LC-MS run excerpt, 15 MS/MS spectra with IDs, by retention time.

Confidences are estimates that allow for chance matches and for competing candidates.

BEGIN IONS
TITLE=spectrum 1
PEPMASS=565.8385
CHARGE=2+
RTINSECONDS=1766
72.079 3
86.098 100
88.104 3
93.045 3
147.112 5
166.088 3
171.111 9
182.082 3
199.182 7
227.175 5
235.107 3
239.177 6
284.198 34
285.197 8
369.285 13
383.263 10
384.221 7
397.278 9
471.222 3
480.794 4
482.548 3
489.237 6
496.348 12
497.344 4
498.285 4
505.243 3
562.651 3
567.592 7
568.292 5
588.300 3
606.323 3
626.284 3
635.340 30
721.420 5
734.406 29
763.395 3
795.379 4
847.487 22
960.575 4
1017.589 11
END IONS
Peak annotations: y1 +K 147.112 | y5 635.340 | y6 +V 734.406 | y7 +I 847.487 | y8 +L 960.575 | y8++ 480.794 | y9 +G 1017.589 | b2 +IG 171.111 | b3 +L 284.198 | b4 +I 397.278 | b5 +V 496.348 | a4 369.285 | int(LI) 227.175 | int(GLIV) 383.263 | V immonium 72.079 | L/I immonium 86.098
Best candidate: IGLIVPEYVK (confidence 99%)
Error: -10.8 ppm
Bonds covered: 6 of 9
From protein: Choline / betaine / carnitine ABC transporter-substrate binding protein BetX (betX, Q88M34)
Precursor neutral mass: 1129.662 Da
Order taken from the database: P6-V9

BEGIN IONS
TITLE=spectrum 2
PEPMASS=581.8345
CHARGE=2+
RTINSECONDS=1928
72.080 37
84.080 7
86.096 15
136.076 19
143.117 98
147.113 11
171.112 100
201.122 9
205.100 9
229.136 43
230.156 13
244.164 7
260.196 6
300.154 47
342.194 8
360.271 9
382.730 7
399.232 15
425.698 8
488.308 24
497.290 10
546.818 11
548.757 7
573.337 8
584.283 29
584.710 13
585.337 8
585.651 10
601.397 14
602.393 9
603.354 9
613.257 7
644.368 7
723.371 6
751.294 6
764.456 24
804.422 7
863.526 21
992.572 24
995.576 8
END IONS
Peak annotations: y1 +K 147.113 | y2 +L 260.196 | y4 +EV 488.308 | y5 +L 601.397 | y6 +Y 764.456 | y6++ 382.730 | y7 +V 863.526 | y8 +E 992.572 | b2 +AV 171.112 | b3 +E 300.154 | b4 +V 399.232 | b7 +YLE 804.422 | a2 143.117 | precursor-NH3++ 573.337 | V immonium 72.080 | K-NH3 immonium 84.080 | L/I immonium 86.096 | Y immonium 136.076
Best candidate: AVEVYLEVLK (confidence 99%)
Error: -8.7 ppm
Bonds covered: 8 of 9
From protein: Agglutination protein (tolC, Q88EE6)
Precursor neutral mass: 1161.654 Da
Order taken from the database: A1-V2

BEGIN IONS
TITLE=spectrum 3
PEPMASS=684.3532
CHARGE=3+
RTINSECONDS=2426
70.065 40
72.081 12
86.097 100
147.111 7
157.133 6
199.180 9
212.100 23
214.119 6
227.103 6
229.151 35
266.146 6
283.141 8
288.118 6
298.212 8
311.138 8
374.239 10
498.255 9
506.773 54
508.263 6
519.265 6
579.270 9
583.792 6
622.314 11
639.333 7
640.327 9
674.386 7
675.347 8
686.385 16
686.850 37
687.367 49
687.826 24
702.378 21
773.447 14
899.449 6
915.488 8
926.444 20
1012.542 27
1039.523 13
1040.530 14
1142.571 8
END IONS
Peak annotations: y1 +K 147.111 | y3 +LN 374.239 | y7 702.378 | y9 +NV 915.488 | y10 +P 1012.542 | y10++ 506.773 | b6 639.333 | b9 +TAD 926.444 | b10 +I 1039.523 | y10-NH3++ 498.255 | int(PN) 212.100 | int(NV) 214.119 | int(PE) 227.103 | int(TAD) 288.118 | P immonium 70.065 | V immonium 72.081 | L/I immonium 86.097 | b10 iso1 1040.530
Best candidate: LGPEEITADIPNVGEAALNK (confidence 90%)
Error: -10.0 ppm
Bonds covered: 7 of 19
From protein: DNA-directed RNA polymerase subunit beta (rpoB, Q88QP2)
Precursor neutral mass: 2050.038 Da
Order taken from the database: L1-I6, T7-D9, N12-V13, G14-A17, L18-N19

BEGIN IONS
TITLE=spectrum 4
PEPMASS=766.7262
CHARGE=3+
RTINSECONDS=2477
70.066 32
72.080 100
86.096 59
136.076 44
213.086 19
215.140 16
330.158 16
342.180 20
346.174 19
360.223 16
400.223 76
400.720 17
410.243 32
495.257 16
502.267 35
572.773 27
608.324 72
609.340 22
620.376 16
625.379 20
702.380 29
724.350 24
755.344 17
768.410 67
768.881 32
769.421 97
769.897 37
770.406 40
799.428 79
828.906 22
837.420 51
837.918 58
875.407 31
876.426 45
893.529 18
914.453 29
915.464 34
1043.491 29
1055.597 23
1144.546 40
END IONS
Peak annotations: y4 360.223 | y8 702.380 | y9 +P 799.428 | y9++ 400.223 | y10 +D 914.453 | y11 +E 1043.491 | y12 +T 1144.546 | y12++ 572.773 | y17++ 837.420 | b4 342.180 | b7 +IGI 625.379 | b11 1055.597 | y17-NH3++ 828.906 | b6-NH3 495.257 | int(DP) 213.086 | P immonium 70.066 | V immonium 72.080 | L/I immonium 86.096 | Y immonium 136.076 | y17++ iso1 837.918
Best candidate: VAGNIGIPGLYVTEDPGAVDAAAK (confidence 90%)
Error: -14.6 ppm
Bonds covered: 9 of 23
From protein: Formaldehyde dehydrogenase (fdhA, Q88R06)
Precursor neutral mass: 2297.157 Da
Order taken from the database: V1-N4, I5-I7, P8-Y11, G17-D20, A21-K24

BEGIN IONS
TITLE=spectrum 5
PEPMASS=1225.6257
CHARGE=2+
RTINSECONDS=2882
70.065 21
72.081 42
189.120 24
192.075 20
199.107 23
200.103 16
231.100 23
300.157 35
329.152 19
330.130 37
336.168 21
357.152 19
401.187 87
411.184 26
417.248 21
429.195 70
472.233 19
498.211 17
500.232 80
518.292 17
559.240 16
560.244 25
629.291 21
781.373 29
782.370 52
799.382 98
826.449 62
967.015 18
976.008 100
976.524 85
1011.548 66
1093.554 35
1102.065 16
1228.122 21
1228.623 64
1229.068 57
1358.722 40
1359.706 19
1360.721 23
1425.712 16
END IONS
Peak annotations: y3 +EIR 417.248 | y4 +T 518.292 | y12 1358.722 | y15++ +PPV 826.449 | y18++ +PTT 976.008 | y19++ +A 1011.548 | b3 +EEA 330.130 | b4 +V 429.195 | b5 +A 500.232 | b8 +PTT 799.382 | y18-H2O++ 967.015 | b4-H2O 411.184 | b8-H2O 781.373 | a2 231.100 | int(PT) 199.107 | int(EAV) 300.157 | P immonium 70.065 | V immonium 72.081
Best candidate: EEAVAPTTPPVPSAEETLLTEIR (confidence 90%)
Error: -9.0 ppm
Bonds covered: 7 of 22
From protein: Large-conductance mechanosensitive channel (mscL, Q88E23)
Precursor neutral mass: 2449.237 Da
Order taken from the database: E1-A3, P6-T8, P9-V11, P12-L19, E21-R23

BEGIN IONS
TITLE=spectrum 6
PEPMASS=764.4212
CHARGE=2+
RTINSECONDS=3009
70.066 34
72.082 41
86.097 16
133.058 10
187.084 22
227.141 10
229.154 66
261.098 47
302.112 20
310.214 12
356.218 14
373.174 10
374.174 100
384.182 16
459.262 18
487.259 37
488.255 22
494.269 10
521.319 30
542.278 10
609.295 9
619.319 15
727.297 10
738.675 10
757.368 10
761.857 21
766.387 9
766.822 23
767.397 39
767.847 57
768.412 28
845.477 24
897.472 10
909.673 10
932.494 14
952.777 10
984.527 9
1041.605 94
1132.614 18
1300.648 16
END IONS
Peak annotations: y7 619.319 | y9 +IL 845.477 | y11 +PV 1041.605 | b3 +MEL 374.174 | b4 +I 487.259 | a4 459.262 | int(IPV) 310.214 | int(ELI) 356.218 | P immonium 70.066 | V immonium 72.082 | L/I immonium 86.097
Best candidate: MELIPVILSGGVGSR (confidence 90%)
Error: -13.9 ppm
Bonds covered: 4 of 14
From protein: Alginate biosynthesis protein AlgA (PP_1776, Q88M00)
Precursor neutral mass: 1526.828 Da
Order taken from the database: M1-L3, P5-V6, S9-R15

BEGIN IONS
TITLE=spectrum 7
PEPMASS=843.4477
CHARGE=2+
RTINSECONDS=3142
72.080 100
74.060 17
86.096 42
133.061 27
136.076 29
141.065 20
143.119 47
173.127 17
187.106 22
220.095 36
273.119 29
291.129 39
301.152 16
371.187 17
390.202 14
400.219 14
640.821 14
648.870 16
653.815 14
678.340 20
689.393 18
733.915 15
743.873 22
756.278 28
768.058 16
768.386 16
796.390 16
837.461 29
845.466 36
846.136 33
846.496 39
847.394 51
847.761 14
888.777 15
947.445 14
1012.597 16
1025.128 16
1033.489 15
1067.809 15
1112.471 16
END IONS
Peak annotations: y1 +N 133.061 | y2 +S 220.095 | y3 +A 291.129 | y4 +V 390.202 | b3 +TQA 301.152 | y3-H2O 273.119 | a1 74.060 | V immonium 72.080 | L/I immonium 86.096
Best candidate: TQAALLLQQLESVASN (confidence 90%)
Error: -11.1 ppm
Bonds covered: 5 of 15
From protein: DNA-binding response regulator (PP_1635, Q88MD8)
Precursor neutral mass: 1684.881 Da
Order taken from the database: T1-A3, A4-S12

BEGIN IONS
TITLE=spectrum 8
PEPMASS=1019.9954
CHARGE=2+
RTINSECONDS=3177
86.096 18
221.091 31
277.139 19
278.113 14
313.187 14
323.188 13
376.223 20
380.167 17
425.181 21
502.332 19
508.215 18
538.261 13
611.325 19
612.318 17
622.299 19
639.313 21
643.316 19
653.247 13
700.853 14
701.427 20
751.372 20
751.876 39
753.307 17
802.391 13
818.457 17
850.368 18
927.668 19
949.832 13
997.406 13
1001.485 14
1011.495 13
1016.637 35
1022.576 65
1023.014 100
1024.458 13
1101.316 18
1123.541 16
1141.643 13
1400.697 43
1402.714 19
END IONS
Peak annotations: y6 818.457 | y12 1400.697 | y12++ 700.853 | y13++ +T 751.372 | b2 +GY 221.091 | b3 +G 278.113 | b4 +F 425.181 | b5 +I 538.261 | b6 +T 639.313 | y11-H2O++ 643.316 | precursor-NH3++ 1011.495 | L/I immonium 86.096
Best candidate: GYGFITPESGPDLFVHFR (confidence 90%)
Error: -9.1 ppm
Bonds covered: 6 of 17
Precursor neutral mass: 2037.976 Da
Order taken from the database: G1-Y2, P7-D12, L13-R18

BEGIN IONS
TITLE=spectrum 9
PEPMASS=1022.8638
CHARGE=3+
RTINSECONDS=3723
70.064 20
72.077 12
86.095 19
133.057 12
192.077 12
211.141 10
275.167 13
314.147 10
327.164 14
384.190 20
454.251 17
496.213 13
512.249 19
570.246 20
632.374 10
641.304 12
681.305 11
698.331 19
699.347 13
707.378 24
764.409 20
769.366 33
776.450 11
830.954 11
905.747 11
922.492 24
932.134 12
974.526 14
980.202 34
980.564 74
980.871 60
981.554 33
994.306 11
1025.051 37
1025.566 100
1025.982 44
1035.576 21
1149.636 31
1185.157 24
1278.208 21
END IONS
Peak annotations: y4 454.251 | y8 764.409 | y10 +GT 922.492 | y11 +L 1035.576 | y17++ 830.954 | y23++ 1149.636 | y24++ +A 1185.157 | y25++ +W 1278.208 | b4 327.164 | b5 +G 384.190 | b6 +Q 512.249 | b7 +W 698.331 | b8 +A 769.366 | b7-NH3 681.305 | int(PTGQWA) 641.304 | P immonium 70.064 | L/I immonium 86.095
Best candidate: GAPTGQWAPQDLLAGQDVLLLGTGPGVAAHR (confidence 90%)
Error: -11.4 ppm
Bonds covered: 10 of 30
From protein: Aldolase/synthase (PP_1791, Q88LY5)
Precursor neutral mass: 3065.570 Da
Order taken from the database: G1-T4, P9-A14, G15-L20, G22-T23, G24-V27, A28-R31

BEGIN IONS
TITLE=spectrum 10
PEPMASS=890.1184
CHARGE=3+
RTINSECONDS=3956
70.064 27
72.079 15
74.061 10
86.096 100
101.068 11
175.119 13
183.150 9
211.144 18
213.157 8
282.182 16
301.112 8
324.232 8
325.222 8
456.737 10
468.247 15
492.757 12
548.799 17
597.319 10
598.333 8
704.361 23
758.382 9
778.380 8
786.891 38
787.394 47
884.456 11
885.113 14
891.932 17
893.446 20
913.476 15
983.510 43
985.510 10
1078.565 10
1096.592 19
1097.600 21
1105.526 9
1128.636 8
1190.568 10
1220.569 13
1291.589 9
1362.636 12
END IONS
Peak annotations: y1 +R 175.119 | y6 704.361 | y9 +TNW 1105.526 | y10 +D 1220.569 | y11 +A 1291.589 | y12 +A 1362.636 | y14++ +PL 786.891 | b10 983.510 | b11 +I 1096.592 | y14-NH3++ 778.380 | a1 74.061 | precursor-NH3+++ 884.456 | int(IP-CO) 183.150 | int(IP) 211.144 | int(AIP) 282.182 | int(IPL) 324.232 | int(PLAAD) 468.247 | P immonium 70.064 | V immonium 72.079 | L/I immonium 86.096 | y14++ iso1 787.394 | b11 iso1 1097.600
Best candidate: TPASVDDILAIPLAADTNWSAEEIR (confidence 90%)
Error: -2.2 ppm
Bonds covered: 8 of 24
From protein: Malate synthase G (glcB, Q88QX8)
Precursor neutral mass: 2667.333 Da
Order taken from the database: T1-A10, P12-L13, T17-W19, S20-I24

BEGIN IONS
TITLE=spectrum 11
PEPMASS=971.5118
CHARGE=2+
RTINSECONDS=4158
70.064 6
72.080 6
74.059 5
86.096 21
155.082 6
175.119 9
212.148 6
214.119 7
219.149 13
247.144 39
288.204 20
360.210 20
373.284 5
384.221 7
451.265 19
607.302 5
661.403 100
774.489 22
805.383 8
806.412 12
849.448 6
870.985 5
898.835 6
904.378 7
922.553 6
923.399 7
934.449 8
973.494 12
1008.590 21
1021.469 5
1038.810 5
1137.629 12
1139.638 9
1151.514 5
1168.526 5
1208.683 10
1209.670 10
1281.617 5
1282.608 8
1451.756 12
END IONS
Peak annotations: y1 +R 175.119 | y2 +L 288.204 | y3 +Y 451.265 | y5 +PL 661.403 | y6 +L 774.489 | y8 +SF 1008.590 | y9 +E 1137.629 | y10 +A 1208.683 | y12 +DQ 1451.756 | b2 +VF 247.144 | b7 805.383 | b8 +E 934.449 | b9 +S 1021.469 | b10 +F 1168.526 | b11 +L 1281.617 | b10-NH3 1151.514 | a2 219.149 | P immonium 70.064 | V immonium 72.080 | L/I immonium 86.096
Best candidate: VFIMDQAESFLPLYLR (confidence 90%)
Error: +1.1 ppm
Bonds covered: 11 of 15
From protein: Chaperone protein HtpG (htpG, Q88FB9)
Precursor neutral mass: 1941.009 Da
Order taken from the database: V1-F2, I3-M4, D5-Q6, P12-L13

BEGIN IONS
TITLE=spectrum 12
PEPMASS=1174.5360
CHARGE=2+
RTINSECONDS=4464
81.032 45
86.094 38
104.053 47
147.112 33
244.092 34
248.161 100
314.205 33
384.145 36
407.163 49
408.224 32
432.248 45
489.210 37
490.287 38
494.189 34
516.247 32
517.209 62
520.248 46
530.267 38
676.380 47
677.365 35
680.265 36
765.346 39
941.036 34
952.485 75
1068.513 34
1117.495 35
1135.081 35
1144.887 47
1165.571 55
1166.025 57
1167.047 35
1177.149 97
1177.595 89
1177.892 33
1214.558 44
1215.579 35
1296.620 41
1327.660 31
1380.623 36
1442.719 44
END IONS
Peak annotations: y1 +K 147.112 | y2 +T 248.161 | y4 +EL 490.287 | y7 +FEW 952.485 | y9 +FD 1214.558 | y10 +L 1327.660 | b4 517.209 | b5 +Y 680.265 | b9-NH3 1117.495 | a4 489.210 | precursor-NH3++ 1166.025 | int(SNEY) 494.189 | L/I immonium 86.094
Best candidate: WSNEYLNNLFDFEWELTK (confidence 90%)
Error: -9.5 ppm
Bonds covered: 8 of 17
From protein: Catalase-peroxidase (katG, Q88GQ0)
Precursor neutral mass: 2347.057 Da
Order taken from the database: W1-E4, L6-N8, F10-D11, F12-W14, E15-L16

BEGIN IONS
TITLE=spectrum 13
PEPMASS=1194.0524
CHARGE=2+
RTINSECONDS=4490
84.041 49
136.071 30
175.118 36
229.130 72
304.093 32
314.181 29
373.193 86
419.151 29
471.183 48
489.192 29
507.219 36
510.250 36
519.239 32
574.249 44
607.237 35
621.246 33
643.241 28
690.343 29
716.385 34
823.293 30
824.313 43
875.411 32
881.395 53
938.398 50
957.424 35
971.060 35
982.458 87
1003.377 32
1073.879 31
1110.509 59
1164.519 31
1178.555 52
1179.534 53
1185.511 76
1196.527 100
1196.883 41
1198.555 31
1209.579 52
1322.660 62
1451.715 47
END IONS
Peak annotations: y1 +R 175.118 | y5 621.246 | y7 +FL 881.395 | y8 +T 982.458 | y9 +Q 1110.509 | y10 +V 1209.579 | y11 +L 1322.660 | b4 489.192 | b7 +DGY 824.313 | b10 +LQL 1178.555 | b4-H2O 471.183 | b6-H2O 643.241
Best candidate: EVMEDGYLQLVQTFLDDSER (confidence 90%)
Error: -4.0 ppm
Bonds covered: 9 of 19
From protein: HPt domain-containing protein (PP_4362, Q88EU1)
Precursor neutral mass: 2386.090 Da
Order taken from the database: E1-E4, D5-Y7, L8-Q9, F14-L15, D16-E19

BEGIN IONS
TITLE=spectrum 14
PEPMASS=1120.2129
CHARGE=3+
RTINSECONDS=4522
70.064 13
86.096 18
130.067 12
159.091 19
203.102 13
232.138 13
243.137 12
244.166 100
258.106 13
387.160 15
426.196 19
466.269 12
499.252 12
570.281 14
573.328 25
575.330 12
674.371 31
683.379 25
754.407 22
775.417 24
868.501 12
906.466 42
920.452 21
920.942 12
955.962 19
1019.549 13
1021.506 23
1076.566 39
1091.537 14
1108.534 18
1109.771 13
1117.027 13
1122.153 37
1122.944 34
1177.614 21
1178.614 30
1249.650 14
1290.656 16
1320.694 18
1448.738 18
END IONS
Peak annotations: y2 +PK 244.166 | y5 +DTL 573.328 | y6 +T 674.371 | y7 +T 775.417 | y8 +M 906.466 | y9 +I 1019.549 | y10 +G 1076.566 | y11 +T 1177.614 | y14 +EAA 1448.738 | b2 +IE 243.137 | b7 683.379 | b8 +A 754.407 | b5-H2O 466.269 | int(TT) 203.102 | P immonium 70.064 | L/I immonium 86.096 | W immonium 159.091 | y11 iso1 1178.614
Best candidate: IEGALQAALDNLSENNWAEAATGIMTTDTLPK (confidence 90%)
Error: -6.8 ppm
Bonds covered: 12 of 31
From protein: Arginine biosynthesis bifunctional protein ArgJ (argJ, P59612)
Precursor neutral mass: 3357.617 Da
Order taken from the database: I1-E2, G3-A7, L9-A18, E19-A21, D28-L30, P31-K32

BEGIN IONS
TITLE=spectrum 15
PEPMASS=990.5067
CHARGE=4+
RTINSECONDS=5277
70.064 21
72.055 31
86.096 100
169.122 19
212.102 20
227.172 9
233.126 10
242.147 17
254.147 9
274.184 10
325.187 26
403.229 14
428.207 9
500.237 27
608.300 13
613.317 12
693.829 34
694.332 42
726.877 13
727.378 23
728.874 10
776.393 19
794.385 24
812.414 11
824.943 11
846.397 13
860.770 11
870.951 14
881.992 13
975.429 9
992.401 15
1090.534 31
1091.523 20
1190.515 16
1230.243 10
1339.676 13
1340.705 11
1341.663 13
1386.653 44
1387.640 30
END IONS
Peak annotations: y2 +VR 274.184 | y3 +E 403.229 | y7 846.397 | y8 +E 975.429 | y11 +GAS 1190.515 | y13 +PV 1386.653 | y13++ 693.829 | y21++ 1090.534 | b5 500.237 | b6 +I 613.317 | b8 +QA 812.414 | b13 1339.676 | int(PN) 212.102 | int(IQ) 242.147 | int(IPN) 325.187 | int(PNLPDA) 608.300 | P immonium 70.064 | L/I immonium 86.096 | y13++ iso1 694.332
Best candidate: AELDAIQAELDGILLTIPNLPDASVPVGASEDDNVEVR (confidence 90%)
Error: -2.1 ppm
Bonds covered: 11 of 37
From protein: Serine--tRNA ligase (serS, Q88FT2)
Precursor neutral mass: 3957.998 Da
Order taken from the database: A1-A5, Q7-A8, E9-I13, L14-I17, P18-V25, P26-V27, G28-S30, D32-V35, V37-R38

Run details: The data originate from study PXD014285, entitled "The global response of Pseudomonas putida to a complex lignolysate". The sample originates from Pseudomonas putida KT2440. Pseudomonas putida KT2440 was grown on a lignin-derived liquor from sorghum biomass (BCD liquor) and on a model aromatic compound to compare global protein responses. Proteomics of cell pellets was compared across culture conditions and growth times. The sample: strain: KT2440; material: cell pellet; time: 10 hours. Proteolytic enzyme: trypsin. These spectra were measured on 6550 iFunnel Q-TOF LC/MS.